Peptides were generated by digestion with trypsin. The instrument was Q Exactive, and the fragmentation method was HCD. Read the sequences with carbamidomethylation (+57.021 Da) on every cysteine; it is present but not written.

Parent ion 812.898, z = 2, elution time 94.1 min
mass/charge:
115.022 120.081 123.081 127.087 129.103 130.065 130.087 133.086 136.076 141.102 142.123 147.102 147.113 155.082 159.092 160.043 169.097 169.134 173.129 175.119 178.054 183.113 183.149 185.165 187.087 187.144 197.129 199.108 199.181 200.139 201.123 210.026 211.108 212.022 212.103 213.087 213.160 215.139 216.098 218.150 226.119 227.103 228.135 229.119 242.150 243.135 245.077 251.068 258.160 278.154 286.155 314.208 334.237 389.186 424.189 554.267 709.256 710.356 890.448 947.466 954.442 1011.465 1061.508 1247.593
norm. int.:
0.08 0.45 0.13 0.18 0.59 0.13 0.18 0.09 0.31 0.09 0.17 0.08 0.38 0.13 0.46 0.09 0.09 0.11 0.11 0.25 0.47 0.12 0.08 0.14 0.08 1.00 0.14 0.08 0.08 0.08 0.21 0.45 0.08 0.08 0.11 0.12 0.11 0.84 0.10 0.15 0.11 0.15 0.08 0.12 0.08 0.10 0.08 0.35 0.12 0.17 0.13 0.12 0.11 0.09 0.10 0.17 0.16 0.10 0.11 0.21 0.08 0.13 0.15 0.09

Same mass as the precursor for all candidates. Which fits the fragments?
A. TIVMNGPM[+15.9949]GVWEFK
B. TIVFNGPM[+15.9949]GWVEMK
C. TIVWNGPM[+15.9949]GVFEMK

Answer C: TIVWNGPM[+15.9949]GVFEMK.

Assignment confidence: 99%
Peak annotations: 147.113 y(1), 278.154 y(2), 554.267 y(4), 710.356 y(6), 954.442 y(8), 1011.465 y(9), 215.139 b(2), 314.208 b(3), 129.103 y(1)-18, 130.087 y(1)-17, 389.186 y(3)-18, 890.448 y(8)-64, 947.466 y(9)-64, 1061.508 y(10)-64, 1247.593 y(11)-64, 197.129 b(2)-18, 187.144 a(2), 120.081 Imm-F, 159.092 Imm-W